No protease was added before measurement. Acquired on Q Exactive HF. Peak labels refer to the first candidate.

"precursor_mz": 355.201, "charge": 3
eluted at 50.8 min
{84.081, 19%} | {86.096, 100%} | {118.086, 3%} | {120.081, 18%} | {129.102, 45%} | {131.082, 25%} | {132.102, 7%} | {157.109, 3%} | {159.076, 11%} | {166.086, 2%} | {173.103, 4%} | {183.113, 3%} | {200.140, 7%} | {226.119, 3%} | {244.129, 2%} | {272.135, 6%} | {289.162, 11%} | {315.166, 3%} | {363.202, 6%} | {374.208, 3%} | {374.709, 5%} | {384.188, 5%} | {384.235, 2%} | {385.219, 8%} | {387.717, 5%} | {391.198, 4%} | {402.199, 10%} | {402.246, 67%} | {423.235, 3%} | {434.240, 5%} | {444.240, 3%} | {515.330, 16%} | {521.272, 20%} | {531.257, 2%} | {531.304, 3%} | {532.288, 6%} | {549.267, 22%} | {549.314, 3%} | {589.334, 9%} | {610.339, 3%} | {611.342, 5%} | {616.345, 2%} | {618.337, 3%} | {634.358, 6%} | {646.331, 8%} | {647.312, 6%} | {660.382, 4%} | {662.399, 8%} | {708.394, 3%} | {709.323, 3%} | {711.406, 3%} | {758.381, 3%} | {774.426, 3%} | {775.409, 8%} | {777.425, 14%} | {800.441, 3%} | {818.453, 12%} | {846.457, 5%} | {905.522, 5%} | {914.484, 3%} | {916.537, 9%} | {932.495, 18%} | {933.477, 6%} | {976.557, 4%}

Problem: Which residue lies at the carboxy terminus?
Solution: L/I, leucine or isoleucine.

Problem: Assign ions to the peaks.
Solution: 84.081 K-NH3 immonium, 86.096 L/I immonium, 120.081 F immonium, 131.082 a2, 132.102 y1, 159.076 b2, 200.140 int(AK), 244.129 int(KD), 315.166 int(AKD), 384.188 b4-H2O, 384.235 y3-H2O, 385.219 y3-NH3, 391.198 int(KDF), 402.199 b4, 402.246 y3, 515.330 y4, 521.272 a5, 531.257 b5-H2O, 531.304 int(FIRN), 532.288 int(DFIR), 549.267 b5, 662.399 y5, 777.425 y6, 800.441 b7-H2O, 818.453 b7, 905.522 y7, 914.484 b8-H2O, 932.495 b8, 976.557 y8

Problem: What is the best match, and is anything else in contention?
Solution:
1. SAKDFIRNL	confident

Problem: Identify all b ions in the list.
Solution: b2, b4, b5, b7 and b8.

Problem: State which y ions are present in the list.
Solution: y1, y3, y4, y5, y6, y7 and y8.

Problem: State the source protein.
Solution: Calcium/calmodulin-dependent protein kinase type 1D (CAMK1D, Q8IU85, Homo sapiens), residues 251 to 259.